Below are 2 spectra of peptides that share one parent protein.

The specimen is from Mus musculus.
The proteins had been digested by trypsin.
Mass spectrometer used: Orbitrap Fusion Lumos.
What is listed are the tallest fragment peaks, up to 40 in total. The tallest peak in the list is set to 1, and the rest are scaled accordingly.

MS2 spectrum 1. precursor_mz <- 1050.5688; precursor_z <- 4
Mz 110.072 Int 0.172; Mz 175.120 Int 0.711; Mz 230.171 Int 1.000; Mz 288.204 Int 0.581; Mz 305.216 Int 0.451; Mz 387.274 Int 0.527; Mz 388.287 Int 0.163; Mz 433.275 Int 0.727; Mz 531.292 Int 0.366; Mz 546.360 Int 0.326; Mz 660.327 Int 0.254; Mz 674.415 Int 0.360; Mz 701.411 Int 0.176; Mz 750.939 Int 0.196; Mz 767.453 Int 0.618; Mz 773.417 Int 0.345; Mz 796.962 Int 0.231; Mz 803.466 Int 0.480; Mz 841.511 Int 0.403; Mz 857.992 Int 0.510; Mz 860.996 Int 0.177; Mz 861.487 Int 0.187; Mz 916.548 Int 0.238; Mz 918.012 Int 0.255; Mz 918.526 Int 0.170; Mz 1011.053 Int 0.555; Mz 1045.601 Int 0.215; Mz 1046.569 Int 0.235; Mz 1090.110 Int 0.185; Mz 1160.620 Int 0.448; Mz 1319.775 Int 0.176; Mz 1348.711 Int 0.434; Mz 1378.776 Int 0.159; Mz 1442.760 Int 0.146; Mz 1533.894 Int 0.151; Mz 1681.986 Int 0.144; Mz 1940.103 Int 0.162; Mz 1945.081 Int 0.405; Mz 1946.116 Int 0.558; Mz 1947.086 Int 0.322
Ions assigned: y1+ (175.120); y2+ (288.204); y4+ (531.292); y5+ (660.327); y6+ (773.417); y8+ (1319.775); y10+ (1533.894); y10++ (767.453); y16++ (1090.110); b1+ (433.275); b2+ (546.360); b3+ (674.415); b4+ (803.466); b5+ (916.548); b6+ (1045.601); b7+ (1160.620); b8++ (796.962); b9++ (860.996); b10++ (918.012); b12++ (1011.053); whole tag (305.216)
Top candidate: (+304.21)-QLQELEDK(+304.21)QNADISAMQDTINK(+304.21)LENELR
How sure: 99%

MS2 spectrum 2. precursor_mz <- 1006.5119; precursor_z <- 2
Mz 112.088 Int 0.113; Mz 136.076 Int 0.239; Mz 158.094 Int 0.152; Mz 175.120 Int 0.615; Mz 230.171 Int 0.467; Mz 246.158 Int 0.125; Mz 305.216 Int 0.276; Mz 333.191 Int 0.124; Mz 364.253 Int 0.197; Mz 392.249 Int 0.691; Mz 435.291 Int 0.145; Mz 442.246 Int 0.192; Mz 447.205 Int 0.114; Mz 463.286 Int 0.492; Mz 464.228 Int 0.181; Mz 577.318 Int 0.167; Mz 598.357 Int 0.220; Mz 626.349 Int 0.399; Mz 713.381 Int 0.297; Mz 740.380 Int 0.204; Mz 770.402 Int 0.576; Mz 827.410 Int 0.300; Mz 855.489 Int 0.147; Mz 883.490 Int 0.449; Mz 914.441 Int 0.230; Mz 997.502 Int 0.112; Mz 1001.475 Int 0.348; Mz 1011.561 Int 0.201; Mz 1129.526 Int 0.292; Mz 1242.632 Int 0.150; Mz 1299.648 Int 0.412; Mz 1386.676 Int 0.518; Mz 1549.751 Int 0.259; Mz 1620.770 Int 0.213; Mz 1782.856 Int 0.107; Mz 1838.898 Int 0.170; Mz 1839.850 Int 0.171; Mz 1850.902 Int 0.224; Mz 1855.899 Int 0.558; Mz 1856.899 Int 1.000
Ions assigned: y1+ (175.120); y2+ (246.158); y3+ (333.191); y4+ (464.228); y5+ (577.318); y6+ (740.380); y7+ (827.410); y8+ (914.441); y9+ (1001.475); y10+ (1129.526); y11+ (1242.632); y12+ (1299.648); y13+ (1386.676); y14+ (1549.751); y15+ (1620.770); b1+ (392.249); b2+ (463.286); b3+ (626.349); b4+ (713.381); b5+ (770.402); b6+ (883.490); b7+ (1011.561); y1-NH3+ (158.094); y4-NH3+ (447.205); a1+ (364.253); a2+ (435.291); a3+ (598.357); a6+ (855.489); p-H2O++ (997.502); R-NH3 immonium (112.088); Y immonium (136.076); whole tag (305.216)
Top candidate: (+304.21)-SAYSGLQSSSYLMSAR
How sure: 99%

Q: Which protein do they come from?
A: Neurofilament light polypeptide (Nefl, P08551).

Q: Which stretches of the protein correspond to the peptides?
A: QLQELEDKQNADISAMQDTINKLENELR (333-360), SAYSGLQSSSYLMSAR (423-438).

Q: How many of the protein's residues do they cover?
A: Coverage by residue: 44 of 543 (8%).